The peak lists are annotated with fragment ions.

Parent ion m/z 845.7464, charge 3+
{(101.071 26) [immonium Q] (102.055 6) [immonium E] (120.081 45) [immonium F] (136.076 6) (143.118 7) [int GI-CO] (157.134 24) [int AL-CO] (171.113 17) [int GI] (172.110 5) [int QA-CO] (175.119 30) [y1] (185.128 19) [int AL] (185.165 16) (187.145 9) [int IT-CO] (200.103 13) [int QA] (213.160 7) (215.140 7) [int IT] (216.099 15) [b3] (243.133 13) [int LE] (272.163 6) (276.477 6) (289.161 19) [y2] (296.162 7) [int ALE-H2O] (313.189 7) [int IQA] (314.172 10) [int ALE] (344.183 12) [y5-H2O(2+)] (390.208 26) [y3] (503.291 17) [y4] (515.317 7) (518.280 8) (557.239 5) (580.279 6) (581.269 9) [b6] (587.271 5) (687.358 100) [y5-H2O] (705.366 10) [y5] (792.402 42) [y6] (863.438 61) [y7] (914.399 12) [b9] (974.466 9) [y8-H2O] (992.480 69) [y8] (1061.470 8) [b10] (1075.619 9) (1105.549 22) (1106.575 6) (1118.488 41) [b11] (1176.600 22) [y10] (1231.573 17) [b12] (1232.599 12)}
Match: GGTEVHFGEFGIQALEASW[Oxidation]ITNR
Match confidence: strong, 90%
Other contenders: none
Mods: oxidation on W19
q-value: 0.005
Species: Bacillus subtilis
Measured neutral mass: 2534.217 Da

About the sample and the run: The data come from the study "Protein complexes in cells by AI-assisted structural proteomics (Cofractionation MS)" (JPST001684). The sample was prepared from Bacillus subtilis subsp. subtilis str. 168. Sample conditions: strain: 168. The digest was prepared with trypsin. Data were collected on Q Exactive.